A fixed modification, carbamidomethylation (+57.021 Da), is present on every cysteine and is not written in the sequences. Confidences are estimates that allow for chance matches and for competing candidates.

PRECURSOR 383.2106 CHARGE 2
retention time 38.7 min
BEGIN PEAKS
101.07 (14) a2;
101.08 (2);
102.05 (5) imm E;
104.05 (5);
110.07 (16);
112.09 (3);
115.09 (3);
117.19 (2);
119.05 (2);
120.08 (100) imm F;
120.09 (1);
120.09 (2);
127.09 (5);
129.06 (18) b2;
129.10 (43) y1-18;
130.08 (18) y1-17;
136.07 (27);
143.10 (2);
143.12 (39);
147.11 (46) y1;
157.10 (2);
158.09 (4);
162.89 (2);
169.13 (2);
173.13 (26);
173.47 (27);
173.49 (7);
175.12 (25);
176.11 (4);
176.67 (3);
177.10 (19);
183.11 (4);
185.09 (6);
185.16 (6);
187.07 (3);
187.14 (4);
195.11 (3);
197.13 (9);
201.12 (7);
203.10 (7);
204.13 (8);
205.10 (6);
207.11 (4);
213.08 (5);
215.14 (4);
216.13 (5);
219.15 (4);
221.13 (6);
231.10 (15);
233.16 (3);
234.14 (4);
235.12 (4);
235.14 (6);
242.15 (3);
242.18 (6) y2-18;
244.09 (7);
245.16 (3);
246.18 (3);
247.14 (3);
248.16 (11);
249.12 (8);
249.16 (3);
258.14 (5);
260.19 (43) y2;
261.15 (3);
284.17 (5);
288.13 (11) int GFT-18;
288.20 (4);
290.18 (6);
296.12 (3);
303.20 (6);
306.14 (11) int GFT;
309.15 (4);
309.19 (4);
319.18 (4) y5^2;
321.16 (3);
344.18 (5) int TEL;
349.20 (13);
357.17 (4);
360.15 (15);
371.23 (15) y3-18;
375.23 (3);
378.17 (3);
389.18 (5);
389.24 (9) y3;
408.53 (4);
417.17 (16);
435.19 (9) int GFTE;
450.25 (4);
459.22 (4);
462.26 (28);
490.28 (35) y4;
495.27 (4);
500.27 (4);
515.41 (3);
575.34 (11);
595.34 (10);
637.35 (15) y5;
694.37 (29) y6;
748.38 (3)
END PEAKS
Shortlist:
1. AGFTELK, confident, 99%
Modified residues: none
Elemental formula: C35H56N8O11
Precursor error: -0.3 ppm
Intensity explained: 43%
Bond coverage: 6 of 6
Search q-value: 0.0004
Stretches of unproven order: none

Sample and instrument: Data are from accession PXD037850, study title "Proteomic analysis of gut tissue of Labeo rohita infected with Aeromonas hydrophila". organism=Labeo rohita. Proteomic comparison of intestine tissue of Labeo rohita (rohu) infected with Aeromonas hydrophila versus PBS-injected controls, sampled 48 hours after challenge. Label-free discovery proteomics on four pooled samples per group, with targeted SRM validation. Sample details: material: intestine tissue; treatment: vehicle (PBS injection); time: 48 hours post infection. Digestion enzyme: trypsin. MS2 spectra: HCD, acquired on Orbitrap Fusion.